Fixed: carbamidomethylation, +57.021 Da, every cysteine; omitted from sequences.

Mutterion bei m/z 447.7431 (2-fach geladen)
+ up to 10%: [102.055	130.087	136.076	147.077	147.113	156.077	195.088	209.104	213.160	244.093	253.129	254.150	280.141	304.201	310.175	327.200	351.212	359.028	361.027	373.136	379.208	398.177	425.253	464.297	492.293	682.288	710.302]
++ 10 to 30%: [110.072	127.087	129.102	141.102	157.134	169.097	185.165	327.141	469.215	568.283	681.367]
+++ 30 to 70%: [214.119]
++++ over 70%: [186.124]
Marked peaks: a(2) at 186.124, b(2) at 214.119, y(3) at 327.141, Imm-H at 110.072, internal-VI-CO at 185.165, y(7) at 681.367, y(6) at 568.283, y(5) at 469.215, internal-HG at 195.088, y(4) at 398.177, internal-AH at 209.104, b(3)-NH3 at 310.175, internal-VI at 213.160, internal-VAAH at 379.208, internal-AAH at 280.141, b(3) at 327.200
Plausible peptides: {"NVIVAAHGN": "99%"}
Molecular formula: C38H63N13O12
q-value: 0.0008
Observed mass: 893.472 Da
Order taken from the database: N1-V2, H7-N9

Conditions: The digest was prepared with trypsin. Acquired on Q Exactive HF with HCD.